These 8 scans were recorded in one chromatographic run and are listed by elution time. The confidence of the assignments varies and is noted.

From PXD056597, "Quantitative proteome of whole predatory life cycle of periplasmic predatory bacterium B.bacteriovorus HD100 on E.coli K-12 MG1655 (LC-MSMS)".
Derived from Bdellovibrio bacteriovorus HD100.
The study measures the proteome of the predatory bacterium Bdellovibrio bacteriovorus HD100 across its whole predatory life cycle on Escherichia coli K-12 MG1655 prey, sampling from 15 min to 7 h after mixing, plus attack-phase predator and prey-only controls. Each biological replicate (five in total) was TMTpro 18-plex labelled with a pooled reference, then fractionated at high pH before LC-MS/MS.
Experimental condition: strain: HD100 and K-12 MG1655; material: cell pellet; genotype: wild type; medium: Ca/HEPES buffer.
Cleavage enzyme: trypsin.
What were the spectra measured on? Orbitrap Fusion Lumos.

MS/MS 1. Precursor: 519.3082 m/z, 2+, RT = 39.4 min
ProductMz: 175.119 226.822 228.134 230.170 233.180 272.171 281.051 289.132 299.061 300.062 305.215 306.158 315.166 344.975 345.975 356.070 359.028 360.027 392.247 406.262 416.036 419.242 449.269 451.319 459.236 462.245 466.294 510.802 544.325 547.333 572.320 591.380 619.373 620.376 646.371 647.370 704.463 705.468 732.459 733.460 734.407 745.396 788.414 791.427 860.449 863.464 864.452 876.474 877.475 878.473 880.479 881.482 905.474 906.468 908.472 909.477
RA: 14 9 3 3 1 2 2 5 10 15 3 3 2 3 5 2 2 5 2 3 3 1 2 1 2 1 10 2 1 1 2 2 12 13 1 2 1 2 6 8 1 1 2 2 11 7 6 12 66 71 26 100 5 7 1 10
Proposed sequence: unidentified

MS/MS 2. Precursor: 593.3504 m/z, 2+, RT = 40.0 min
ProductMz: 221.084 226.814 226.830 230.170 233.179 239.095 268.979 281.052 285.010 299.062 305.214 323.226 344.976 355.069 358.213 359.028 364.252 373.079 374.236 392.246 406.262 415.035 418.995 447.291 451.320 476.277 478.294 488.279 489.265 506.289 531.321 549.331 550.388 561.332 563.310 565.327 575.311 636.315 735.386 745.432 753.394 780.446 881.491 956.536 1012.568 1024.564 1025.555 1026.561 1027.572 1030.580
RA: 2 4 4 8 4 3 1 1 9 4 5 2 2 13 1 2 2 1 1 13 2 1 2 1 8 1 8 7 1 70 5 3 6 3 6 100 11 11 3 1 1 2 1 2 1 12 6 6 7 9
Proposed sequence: unidentified

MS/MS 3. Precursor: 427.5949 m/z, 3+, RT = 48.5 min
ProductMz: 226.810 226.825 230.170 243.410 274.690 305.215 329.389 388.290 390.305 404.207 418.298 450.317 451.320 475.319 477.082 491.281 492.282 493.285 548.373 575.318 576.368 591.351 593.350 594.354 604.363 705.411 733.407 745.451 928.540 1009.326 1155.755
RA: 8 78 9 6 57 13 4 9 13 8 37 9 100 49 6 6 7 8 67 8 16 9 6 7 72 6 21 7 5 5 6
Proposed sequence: unidentified

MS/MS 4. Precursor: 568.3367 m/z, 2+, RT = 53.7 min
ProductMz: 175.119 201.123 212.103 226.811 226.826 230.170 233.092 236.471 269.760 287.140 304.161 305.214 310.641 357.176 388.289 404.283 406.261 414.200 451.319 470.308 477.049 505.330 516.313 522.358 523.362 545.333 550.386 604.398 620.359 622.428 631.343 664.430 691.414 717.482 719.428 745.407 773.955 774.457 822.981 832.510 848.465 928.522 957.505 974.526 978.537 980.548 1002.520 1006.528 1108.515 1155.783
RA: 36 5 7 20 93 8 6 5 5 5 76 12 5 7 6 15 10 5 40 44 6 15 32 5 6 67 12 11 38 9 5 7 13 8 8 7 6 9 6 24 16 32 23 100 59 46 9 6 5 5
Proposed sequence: [TMTpro]-VTVLDER (0.90)
Protein match: Flagellar M-ring protein (fliF, Q6MHY0)
Assigned peaks:
ion	m/z
y1+	175.12
y2+	304.16
y5+	631.34
b1+	404.28
b2+	505.33
b3+	604.40
b4+	717.48
b5+	832.51
intact tag	305.21

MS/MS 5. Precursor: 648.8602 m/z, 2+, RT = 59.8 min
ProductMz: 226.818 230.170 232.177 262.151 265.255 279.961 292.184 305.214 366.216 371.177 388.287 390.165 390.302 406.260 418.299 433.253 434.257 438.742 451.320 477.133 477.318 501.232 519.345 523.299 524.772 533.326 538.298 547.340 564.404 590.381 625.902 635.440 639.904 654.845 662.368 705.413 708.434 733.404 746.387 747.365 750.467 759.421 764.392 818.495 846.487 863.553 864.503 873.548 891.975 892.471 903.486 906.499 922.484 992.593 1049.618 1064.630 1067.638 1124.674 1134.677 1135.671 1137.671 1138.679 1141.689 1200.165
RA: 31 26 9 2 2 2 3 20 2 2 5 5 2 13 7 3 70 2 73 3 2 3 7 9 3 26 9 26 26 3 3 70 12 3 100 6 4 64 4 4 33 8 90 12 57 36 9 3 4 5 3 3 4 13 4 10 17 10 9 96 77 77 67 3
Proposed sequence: [TMTpro]-IDPEYLSR (0.65)
Assigned peaks:
ion	m/z
y2+	262.15
y4+	538.30
y6+	764.39
b1+	418.30
b2+	533.33
b4+	759.42
b5+	922.48
y6-H2O+	746.39
y6-NH3+	747.37
a1+	390.30
intact tag	305.21

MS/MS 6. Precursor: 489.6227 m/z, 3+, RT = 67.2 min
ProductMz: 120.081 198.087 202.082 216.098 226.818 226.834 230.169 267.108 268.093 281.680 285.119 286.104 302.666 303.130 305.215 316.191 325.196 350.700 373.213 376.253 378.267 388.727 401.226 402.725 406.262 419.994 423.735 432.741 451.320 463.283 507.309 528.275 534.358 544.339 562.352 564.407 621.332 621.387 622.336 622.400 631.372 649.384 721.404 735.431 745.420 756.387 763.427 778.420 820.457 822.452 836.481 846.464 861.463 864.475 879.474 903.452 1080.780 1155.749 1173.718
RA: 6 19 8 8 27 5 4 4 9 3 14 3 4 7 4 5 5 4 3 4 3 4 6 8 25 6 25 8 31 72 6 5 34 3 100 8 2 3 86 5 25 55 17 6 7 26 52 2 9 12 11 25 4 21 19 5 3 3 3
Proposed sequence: no reliable match

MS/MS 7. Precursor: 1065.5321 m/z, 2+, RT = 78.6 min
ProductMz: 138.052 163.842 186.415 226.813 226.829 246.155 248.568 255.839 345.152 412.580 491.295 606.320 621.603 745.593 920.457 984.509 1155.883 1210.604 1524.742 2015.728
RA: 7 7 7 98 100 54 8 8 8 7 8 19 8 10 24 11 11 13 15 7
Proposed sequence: no reliable match

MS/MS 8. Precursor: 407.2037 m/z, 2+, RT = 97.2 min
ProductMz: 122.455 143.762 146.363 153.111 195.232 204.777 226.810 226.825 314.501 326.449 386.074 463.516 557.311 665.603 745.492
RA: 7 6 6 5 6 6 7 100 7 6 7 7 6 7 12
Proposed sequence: not identified